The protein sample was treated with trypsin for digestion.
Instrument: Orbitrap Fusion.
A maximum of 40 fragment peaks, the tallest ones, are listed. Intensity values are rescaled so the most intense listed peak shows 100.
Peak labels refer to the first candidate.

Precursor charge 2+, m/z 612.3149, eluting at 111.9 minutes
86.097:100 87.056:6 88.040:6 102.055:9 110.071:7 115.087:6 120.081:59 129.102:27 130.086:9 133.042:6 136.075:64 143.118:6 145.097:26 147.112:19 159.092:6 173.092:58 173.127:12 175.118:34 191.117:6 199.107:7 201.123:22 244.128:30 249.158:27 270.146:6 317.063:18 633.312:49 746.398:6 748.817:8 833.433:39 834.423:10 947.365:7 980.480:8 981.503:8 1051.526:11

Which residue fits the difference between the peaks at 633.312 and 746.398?
Difference 113.086, in line with leucine or isoleucine (L/I) (residue mass 113.084).

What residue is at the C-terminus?
Arginine (R)

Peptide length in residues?
The peptide is 11 residues long.

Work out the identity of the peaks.
* 175.12 = y1
* 633.31 = y5
* 746.40 = y6
* 833.43 = y7
* 1051.53 = y9
* 173.09 = b2
* 244.13 = b3
* 145.10 = a2
* 173.13 = internal SI-CO
* 201.12 = internal SI
* 86.10 = imm(L/I)
* 120.08 = imm(F)
* 133.04 = imm(C(cam))

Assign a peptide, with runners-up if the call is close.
{"TAAFSIGC[Carbamidomethyl]LQR": "99%"}

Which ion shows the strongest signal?
m/z 86.097: imm(L/I), the immonium ion of leucine or isoleucine.

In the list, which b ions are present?
b2 and b3.